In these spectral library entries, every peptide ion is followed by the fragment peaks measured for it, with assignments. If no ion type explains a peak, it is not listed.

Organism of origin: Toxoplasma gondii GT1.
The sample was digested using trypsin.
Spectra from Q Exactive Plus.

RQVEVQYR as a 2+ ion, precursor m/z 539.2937
mass:530.780; i:100; annotation:p-NH3++
mass:175.119; i:35; annotation:y1
mass:157.108; i:21; annotation:y1-H2O
mass:921.472; i:20; annotation:y7
mass:136.076; i:18; annotation:immonium Y
mass:740.400; i:16; annotation:b6
mass:903.458; i:8; annotation:b7
mass:612.343; i:8; annotation:b5
mass:112.087; i:7; annotation:immonium R-NH3
mass:158.093; i:7; annotation:y1-NH3
mass:84.045; i:6; annotation:immonium E-H2O
mass:793.411; i:6; annotation:y6
mass:513.277; i:6; annotation:b4
mass:565.306; i:5; annotation:y4
Certainty: confident

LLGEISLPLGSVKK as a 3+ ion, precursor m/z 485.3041
mass:728.463; i:100; annotation:y7
mass:199.180; i:85; annotation:a2
mass:129.102; i:68; annotation:y1-H2O
mass:928.584; i:34; annotation:y9
mass:518.327; i:25; annotation:y5
mass:300.155; i:22; annotation:internal-LGE
mass:631.408; i:22; annotation:y6
mass:364.736; i:20; annotation:y7++
mass:227.174; i:19; annotation:b2
mass:296.197; i:17; annotation:internal-ISL-H2O
mass:102.055; i:16; annotation:immonium E
mass:147.112; i:16; annotation:y1
mass:387.183; i:9; annotation:internal-GEIS
mass:413.238; i:9; annotation:b4
mass:841.546; i:9; annotation:y8
mass:582.356; i:8; annotation:internal-PLGSVK
mass:595.342; i:8; annotation:b6-H2O
mass:454.264; i:7; annotation:internal-PLGSV
mass:275.208; i:7; annotation:y2
mass:130.086; i:7; annotation:y1-NH3
mass:314.206; i:6; annotation:internal-ISL
Certainty: confident

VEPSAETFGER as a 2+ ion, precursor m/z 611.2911
mass:497.234; i:100; annotation:y9++
mass:896.408; i:62; annotation:y8
mass:993.463; i:53; annotation:y9
mass:201.123; i:41; annotation:a2
mass:809.370; i:38; annotation:y7
mass:175.119; i:31; annotation:y1
mass:157.097; i:25; annotation:internal-PS-CO
mass:609.297; i:25; annotation:y5
mass:229.118; i:20; annotation:b2
mass:185.092; i:20; annotation:internal-PS
mass:102.056; i:9; annotation:immonium E
mass:738.340; i:8; annotation:y6
mass:120.081; i:8; annotation:immonium F
mass:238.119; i:7; annotation:internal-PSA-H2O
mass:508.246; i:5; annotation:y4
mass:256.130; i:5; annotation:internal-PSA
mass:385.173; i:5; annotation:internal-EPSA
mass:167.082; i:4; annotation:internal-PS-H2O
Certainty: confident

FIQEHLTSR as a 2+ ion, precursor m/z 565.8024
mass:86.097; i:100; annotation:immonium L/I
mass:233.164; i:95; annotation:a2
mass:870.440; i:67; annotation:y7
mass:120.081; i:59; annotation:immonium F
mass:742.382; i:42; annotation:y6
mass:101.071; i:37; annotation:immonium Q
mass:613.341; i:36; annotation:y5
mass:427.211; i:30; annotation:y7-NH3++
mass:476.281; i:27; annotation:y4
mass:426.718; i:27; annotation:b7-NH3++
mass:175.119; i:22; annotation:y1
mass:84.045; i:20; annotation:immonium E-H2O
mass:492.267; i:19; annotation:y8++
mass:363.197; i:19; annotation:y3
mass:261.159; i:16; annotation:b2
mass:242.149; i:12; annotation:internal-IQ
mass:110.072; i:12; annotation:immonium H
mass:307.174; i:11; annotation:y5++
mass:853.406; i:11; annotation:y7-NH3
mass:258.107; i:10; annotation:internal-QE
mass:435.722; i:9; annotation:y7++
mass:240.096; i:9; annotation:internal-QE-H2O
mass:102.055; i:9; annotation:immonium E
mass:262.151; i:8; annotation:y2
mass:389.217; i:8; annotation:b3
mass:230.113; i:6; annotation:internal-QE-CO
Certainty: confident

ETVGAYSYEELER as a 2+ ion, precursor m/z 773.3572
mass:925.423; i:100; annotation:y7
mass:1216.544; i:95; annotation:y10
mass:1088.478; i:93; annotation:y8
mass:369.176; i:55; annotation:b4-H2O
mass:213.087; i:54; annotation:b2-H2O
mass:312.154; i:36; annotation:b3-H2O
mass:838.396; i:35; annotation:y6
mass:136.075; i:34; annotation:immonium Y
mass:1159.521; i:33; annotation:y9
mass:175.119; i:28; annotation:y1
mass:675.326; i:23; annotation:y5
mass:1315.611; i:23; annotation:y11
mass:231.097; i:21; annotation:b2
mass:440.210; i:18; annotation:b5-H2O
mass:546.287; i:18; annotation:y4
mass:203.102; i:14; annotation:a2
mass:417.245; i:13; annotation:y3
Certainty: confident

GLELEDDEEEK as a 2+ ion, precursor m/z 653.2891
mass:143.118; i:100; annotation:a2
mass:171.113; i:76; annotation:b2
mass:893.337; i:36; annotation:y7
mass:1006.417; i:34; annotation:y8
mass:102.055; i:30; annotation:immonium E
mass:129.102; i:29; annotation:y1-H2O
mass:300.157; i:27; annotation:b3
mass:764.298; i:25; annotation:y6
mass:215.138; i:23; annotation:internal-LE-CO
mass:276.155; i:15; annotation:y2
mass:147.112; i:14; annotation:y1
mass:1135.446; i:13; annotation:y9
mass:649.262; i:12; annotation:y5
mass:258.145; i:12; annotation:y2-H2O
mass:875.319; i:12; annotation:y7-H2O
mass:534.240; i:7; annotation:y4
mass:243.134; i:6; annotation:internal-LE
mass:1117.439; i:6; annotation:y9-H2O
mass:405.198; i:5; annotation:y3
mass:387.190; i:5; annotation:y3-H2O
mass:130.086; i:5; annotation:y1-NH3
mass:225.123; i:4; annotation:internal-LE-H2O
Certainty: confident